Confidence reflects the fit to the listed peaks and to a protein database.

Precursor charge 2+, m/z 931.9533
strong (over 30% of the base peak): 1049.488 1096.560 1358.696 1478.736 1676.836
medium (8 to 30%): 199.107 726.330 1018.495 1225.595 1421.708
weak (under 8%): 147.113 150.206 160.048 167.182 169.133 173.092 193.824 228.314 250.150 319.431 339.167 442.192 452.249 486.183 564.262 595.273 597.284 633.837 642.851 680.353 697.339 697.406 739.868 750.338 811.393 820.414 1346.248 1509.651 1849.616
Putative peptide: ADPTGPVEGTVIESFTDK
Conf.: 0.90
Could also be: none close
PTMs: none | Elemental formula: C81H127N19O31 | Calculated mass: 1861.8945 Da | Bond coverage: 8 of 17 | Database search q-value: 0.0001 | From protein: Translation initiation factor IF-2, mitochondrial (Mtif2, Q91YJ5) | Protein's organism: Mus musculus | Precursor neutral mass: 1861.892 Da | Residues whose order the peaks leave open: A1-D2, P3-T4, P6-V7, G9-I12, S14-D17
Identified fragments: 1676.84 -> y16; 1096.56 -> y10; 1478.74 -> y14; 1225.60 -> y11; 1421.71 -> y13; 199.11 -> internal PT; 726.33 -> y6; 442.19 -> b5; 739.87 -> y14^2+; 597.28 -> y5; 147.11 -> y1; 452.25 -> internal PTGPV

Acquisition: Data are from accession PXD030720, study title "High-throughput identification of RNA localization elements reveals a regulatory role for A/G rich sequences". Source organism: Mus musculus. The peptides come from proteins digested with trypsin. Note that the instrument was Q Exactive HF. Multiply charged fragments may be listed at their singly charged m/z, since the data were charge-deconvoluted.